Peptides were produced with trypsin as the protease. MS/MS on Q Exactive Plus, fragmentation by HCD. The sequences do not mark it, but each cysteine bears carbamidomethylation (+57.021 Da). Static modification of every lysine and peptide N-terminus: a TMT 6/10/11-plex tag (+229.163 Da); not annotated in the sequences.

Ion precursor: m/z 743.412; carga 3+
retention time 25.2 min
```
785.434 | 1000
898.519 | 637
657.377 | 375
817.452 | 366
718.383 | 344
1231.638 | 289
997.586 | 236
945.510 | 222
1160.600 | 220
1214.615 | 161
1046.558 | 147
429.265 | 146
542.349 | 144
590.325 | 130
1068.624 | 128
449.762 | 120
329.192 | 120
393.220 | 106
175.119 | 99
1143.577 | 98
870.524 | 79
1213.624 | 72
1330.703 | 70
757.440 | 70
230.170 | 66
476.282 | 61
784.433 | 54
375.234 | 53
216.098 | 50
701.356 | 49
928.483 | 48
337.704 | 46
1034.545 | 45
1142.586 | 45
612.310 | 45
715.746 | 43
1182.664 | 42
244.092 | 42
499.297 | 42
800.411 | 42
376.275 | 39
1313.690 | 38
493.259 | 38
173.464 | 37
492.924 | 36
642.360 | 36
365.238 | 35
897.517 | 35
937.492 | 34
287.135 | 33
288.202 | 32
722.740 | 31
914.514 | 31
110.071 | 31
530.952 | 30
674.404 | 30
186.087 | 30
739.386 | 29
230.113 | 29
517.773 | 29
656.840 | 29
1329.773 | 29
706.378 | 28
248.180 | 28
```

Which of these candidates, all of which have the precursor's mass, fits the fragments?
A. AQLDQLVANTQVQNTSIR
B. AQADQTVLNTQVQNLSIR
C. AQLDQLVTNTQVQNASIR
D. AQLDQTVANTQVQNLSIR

AQLDQLVANTQVQNTSIR, listed as A. The b and y ions that match come to 20 for A, 4 for B, 11 for C and 7 for D.

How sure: almost certain
Ions assigned:
m/z 175.119: y1
m/z 288.202: y2
m/z 375.234: y3
m/z 476.282: y4
m/z 590.325: y5
m/z 718.383: y6
m/z 817.452: y7
m/z 945.510: y8
m/z 1046.558: y9
m/z 1160.600: y10
m/z 1231.638: y11
m/z 1330.703: y12
m/z 429.265: b2
m/z 542.349: b3
m/z 657.377: b4
m/z 785.434: b5
m/z 898.519: b6
m/z 997.586: b7
m/z 1068.624: b8
m/z 1182.664: b9
m/z 701.356: y6-NH3
m/z 928.483: y8-NH3
m/z 1142.586: y10-H2O
m/z 1143.577: y10-NH3
m/z 1213.624: y11-H2O
m/z 1214.615: y11-NH3
m/z 1313.690: y12-NH3
m/z 757.440: a5
m/z 870.524: a6
m/z 186.087: int. AN
m/z 216.098: int. NT
m/z 230.113: int. TQ
m/z 244.092: int. DQ
m/z 287.135: int. ANT
m/z 230.170: cleaved tag